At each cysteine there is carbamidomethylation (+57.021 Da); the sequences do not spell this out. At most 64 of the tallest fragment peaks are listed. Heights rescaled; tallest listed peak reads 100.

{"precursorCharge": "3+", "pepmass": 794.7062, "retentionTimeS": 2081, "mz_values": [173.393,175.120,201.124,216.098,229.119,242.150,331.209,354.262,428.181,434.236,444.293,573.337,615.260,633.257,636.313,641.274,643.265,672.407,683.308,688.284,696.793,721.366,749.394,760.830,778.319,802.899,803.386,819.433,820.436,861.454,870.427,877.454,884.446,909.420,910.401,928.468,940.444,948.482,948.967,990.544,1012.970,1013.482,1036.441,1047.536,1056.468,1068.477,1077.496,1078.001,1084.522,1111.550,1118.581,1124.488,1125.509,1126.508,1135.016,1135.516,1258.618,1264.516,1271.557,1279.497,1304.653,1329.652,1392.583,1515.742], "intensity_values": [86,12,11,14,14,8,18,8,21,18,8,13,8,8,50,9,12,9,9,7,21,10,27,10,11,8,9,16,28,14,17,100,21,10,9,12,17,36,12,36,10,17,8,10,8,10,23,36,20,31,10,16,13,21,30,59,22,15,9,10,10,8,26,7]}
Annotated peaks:
175.120  y1
331.209  y3
444.293  y4
573.337  y5
672.407  y6
819.433  y7
948.482  y8
1111.550  y9
1258.618  y10
1329.652  y11
870.427  y15²⁺
216.098  b2
643.265  b6
1124.488  b11
1271.557  b12
1036.441  b10-NH3
428.181  int(PNTD)
Sequence: TNPNTDPQGQAFYEM[+15.9949]VELGVR - secure, 99%
Matched intensity: 23%
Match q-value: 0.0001
Source protein: Molybdate ABC transporter periplasmic substrate-binding protein (FEAC_29540, A0A0D8FQA8)
Protein positions: 143-163
Organism: Ferrimicrobium acidiphilum
Neutral mass: 2381.097 Da
Stretches of unproven order: T1-N2, P3-D6, P7-Q10, G19-V20

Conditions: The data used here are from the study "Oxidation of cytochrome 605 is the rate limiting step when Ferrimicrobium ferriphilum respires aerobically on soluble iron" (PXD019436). The sample derives from Ferrimicrobium acidiphilum DSM 19497. Recorded for this sample: run type: fraction series; strain: DSM 19497; material: cells; fraction: basic reverse phase fraction 09. Enzyme: trypsin. Fragmentation by HCD; spectra measured on Orbitrap Fusion.